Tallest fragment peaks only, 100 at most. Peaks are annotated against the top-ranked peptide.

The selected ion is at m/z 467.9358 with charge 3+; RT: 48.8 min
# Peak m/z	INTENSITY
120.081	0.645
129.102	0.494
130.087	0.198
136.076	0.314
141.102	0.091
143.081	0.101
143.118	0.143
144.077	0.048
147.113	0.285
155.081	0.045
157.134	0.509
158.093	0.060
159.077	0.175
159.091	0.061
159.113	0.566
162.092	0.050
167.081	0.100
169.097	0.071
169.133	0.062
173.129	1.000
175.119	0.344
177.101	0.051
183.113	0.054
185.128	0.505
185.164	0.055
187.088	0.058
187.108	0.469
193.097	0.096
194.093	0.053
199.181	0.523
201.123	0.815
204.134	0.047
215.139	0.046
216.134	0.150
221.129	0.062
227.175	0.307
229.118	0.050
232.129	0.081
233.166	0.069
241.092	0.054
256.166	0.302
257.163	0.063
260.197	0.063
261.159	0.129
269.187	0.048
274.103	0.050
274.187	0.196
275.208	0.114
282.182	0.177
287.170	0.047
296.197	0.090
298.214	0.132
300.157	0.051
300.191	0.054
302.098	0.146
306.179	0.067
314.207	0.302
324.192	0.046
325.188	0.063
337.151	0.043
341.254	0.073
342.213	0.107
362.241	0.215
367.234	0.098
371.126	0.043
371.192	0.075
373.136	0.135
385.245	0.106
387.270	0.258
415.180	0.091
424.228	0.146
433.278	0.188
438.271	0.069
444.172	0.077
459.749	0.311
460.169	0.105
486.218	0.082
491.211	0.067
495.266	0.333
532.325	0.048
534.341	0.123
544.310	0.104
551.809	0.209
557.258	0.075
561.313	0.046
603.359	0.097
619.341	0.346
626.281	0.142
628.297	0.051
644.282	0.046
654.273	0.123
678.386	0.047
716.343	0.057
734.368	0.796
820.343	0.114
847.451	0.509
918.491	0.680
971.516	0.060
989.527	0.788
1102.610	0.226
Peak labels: 129.102 = y1-H2O, 130.087 = y1-NH3, 147.113 = y1, 159.113 = a2, 169.097 = b2-H2O, 187.108 = b2, 256.166 = int LAA, 275.208 = y2, 282.182 = b3-H2O, 287.170 = int ASK, 296.197 = int SIL-H2O, 298.214 = int ILA, 300.157 = int AID, 300.191 = b3, 314.207 = int SIL, 362.241 = y3, 371.192 = int AAID, 373.136 = int DE[+57.0215]A, 385.245 = int SILA, 415.180 = int IDE[+57.0215], 424.228 = y7^2, 433.278 = y4, 459.749 = y8^2, 460.169 = int DE[+57.0215]AS, 486.218 = int AIDE[+57.0215], 495.266 = y9^2, 551.809 = y10^2, 619.341 = y5, 734.368 = y6, 847.451 = y7, 918.491 = y8, 971.516 = y9-H2O, 989.527 = y9, 1102.610 = y10
Match: VSILAAIDE[+57.0215]ASKK
Assignment confidence: low, 60%
Other candidates: VSILAAID[+57.0215]EASKK [very low, 15%]

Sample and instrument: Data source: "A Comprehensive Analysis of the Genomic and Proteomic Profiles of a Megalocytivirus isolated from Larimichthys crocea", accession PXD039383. The sample analysed here came from Megalocytivirus sp. Lysis in urea/SDS buffer, reduction with DTT, alkylation with iodoacetamide, acetone precipitation, trypsin digestion, C18 desalting; nanoLC C18 with Q Exactive HF, data-dependent acquisition, m/z 350-1500. Enzyme: trypsin. Mass spectrometer: Q Exactive HF. Fragmentation method: HCD.